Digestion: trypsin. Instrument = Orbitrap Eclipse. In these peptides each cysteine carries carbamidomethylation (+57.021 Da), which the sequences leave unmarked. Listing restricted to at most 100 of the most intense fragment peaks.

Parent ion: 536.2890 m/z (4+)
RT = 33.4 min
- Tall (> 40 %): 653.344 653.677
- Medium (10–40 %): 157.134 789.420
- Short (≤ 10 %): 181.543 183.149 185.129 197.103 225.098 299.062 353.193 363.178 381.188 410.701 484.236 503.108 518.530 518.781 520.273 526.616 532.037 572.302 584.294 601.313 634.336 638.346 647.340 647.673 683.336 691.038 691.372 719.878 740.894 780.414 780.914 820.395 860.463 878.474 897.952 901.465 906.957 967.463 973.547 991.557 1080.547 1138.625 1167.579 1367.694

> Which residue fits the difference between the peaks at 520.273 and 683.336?
The gap comes to 163.063. The residue that fits is tyrosine (Y), residue mass 163.063.

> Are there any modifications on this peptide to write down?
Modifications to report: none.

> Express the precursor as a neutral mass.
2141.127 Da, from (m/z − 1.00728) × 4.

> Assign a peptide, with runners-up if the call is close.
AIGVSHPLSISIFHYGTSQK - almost certain, 99%

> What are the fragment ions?
a2 = 157.134, b2 = 185.129, SH-CO internal = 197.103, SH internal = 225.098, GVSH internal = 381.188, y7(2+) = 410.701, y8(2+) = 484.236, y19(4+) = 518.530, y19(4+)+i = 518.781, y5 = 520.273, y14(3+) = 526.616, prec-NH3(4+) = 532.037, y15(3+) = 572.302, y10(2+) = 584.294, y16(3+) = 601.313, y17(3+) = 634.336, y18(3+) = 653.344, y18(3+)+i = 653.677, y6 = 683.336, y19(3+) = 691.038, y19(3+)+i = 691.372, y13(2+) = 740.894, y14-H2O(2+) = 780.414, y14-NH3(2+) = 780.914, y14(2+) = 789.420, y7 = 820.395, y16(2+) = 901.465, y8 = 967.463, y9 = 1080.547, y10 = 1167.579, y12 = 1367.694